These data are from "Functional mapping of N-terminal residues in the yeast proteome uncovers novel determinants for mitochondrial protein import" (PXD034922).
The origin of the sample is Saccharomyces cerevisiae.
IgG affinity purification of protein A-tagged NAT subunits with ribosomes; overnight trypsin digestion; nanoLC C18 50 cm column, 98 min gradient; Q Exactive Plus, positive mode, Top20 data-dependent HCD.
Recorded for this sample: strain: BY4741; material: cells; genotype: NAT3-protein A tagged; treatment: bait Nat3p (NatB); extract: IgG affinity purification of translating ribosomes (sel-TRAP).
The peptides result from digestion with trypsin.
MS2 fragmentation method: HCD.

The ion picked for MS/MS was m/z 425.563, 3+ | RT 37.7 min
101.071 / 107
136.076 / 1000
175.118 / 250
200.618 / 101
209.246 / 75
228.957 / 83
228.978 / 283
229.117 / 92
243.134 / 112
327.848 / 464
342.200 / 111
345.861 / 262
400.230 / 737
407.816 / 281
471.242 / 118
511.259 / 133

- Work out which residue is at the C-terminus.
  Arginine (R)

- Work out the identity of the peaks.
  175.118 y1
400.230 y3
200.618 y3++
243.134 b2
342.200 b3
471.242 b4
511.259 y4-NH3
229.117 EV internal
101.071 immonium Q
136.076 immonium Y

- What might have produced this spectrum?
  IEVEIYQPQR - almost certain, 99%

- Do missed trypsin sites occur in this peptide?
  Missed cleavages: none.

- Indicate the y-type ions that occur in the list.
  y1 and y3.